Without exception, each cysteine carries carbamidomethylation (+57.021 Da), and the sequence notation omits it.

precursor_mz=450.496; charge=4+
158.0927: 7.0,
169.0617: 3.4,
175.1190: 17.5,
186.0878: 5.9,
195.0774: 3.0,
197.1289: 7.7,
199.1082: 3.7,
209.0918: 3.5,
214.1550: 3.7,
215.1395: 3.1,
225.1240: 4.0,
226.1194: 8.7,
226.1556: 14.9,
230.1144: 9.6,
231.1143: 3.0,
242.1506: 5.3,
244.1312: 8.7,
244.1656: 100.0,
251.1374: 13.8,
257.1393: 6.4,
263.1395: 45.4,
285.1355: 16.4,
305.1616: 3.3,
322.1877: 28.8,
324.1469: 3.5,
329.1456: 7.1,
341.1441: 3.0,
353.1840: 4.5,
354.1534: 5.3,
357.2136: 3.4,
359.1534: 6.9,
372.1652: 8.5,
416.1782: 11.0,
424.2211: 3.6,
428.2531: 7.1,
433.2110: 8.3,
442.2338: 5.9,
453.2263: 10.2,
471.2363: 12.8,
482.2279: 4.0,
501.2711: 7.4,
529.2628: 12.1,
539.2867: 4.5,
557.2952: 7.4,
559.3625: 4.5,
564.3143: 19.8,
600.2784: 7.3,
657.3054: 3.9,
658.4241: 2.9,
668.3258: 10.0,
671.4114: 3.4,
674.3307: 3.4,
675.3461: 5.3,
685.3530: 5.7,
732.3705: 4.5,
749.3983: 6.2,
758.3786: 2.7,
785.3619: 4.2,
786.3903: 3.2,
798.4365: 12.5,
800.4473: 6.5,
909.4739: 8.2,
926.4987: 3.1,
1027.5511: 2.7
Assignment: DKDGITQLQEALKDPK
Posterior probability: 99%
PTMs: none
Theoretical neutral mass: 1797.9472 Da
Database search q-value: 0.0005
Annotation: [(244.1656, "y2"), (226.1556, "y2-H2O"), (529.2628, "b5"), (416.1782, "b4"), (244.1312, "b2"), (226.1194, "b2-H2O"), (501.2711, "a5"), (329.1456, "QEA internal"), (428.2531, "ALKD internal"), (359.1534, "b3"), (800.4473, "y7"), (442.2338, "LQEA internal"), (357.2136, "LKD internal"), (671.4114, "y6"), (341.1441, "b3-H2O"), (758.3786, "b7")]
Another precursor seems to contribute: HFSVEGQLEFR (3+), giving y1 175.1190, b2 285.1355, y2 322.1877, b3 372.1652, b4 471.2363, y4 564.3143, b5 600.2784, y6 749.3983, b7 785.3619

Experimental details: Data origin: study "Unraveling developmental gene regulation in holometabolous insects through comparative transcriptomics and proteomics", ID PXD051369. Sample: Bombyx mori. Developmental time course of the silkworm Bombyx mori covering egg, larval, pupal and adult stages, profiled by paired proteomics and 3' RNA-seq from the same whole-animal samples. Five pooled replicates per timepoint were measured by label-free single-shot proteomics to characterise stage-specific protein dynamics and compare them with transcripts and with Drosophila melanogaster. Sample conditions: material: whole animal; time: egg, freshly laid (white); stage: egg. The proteins were cleaved with trypsin. For these measurements the instrument was Orbitrap Exploris 480 and fragmentation was done by HCD.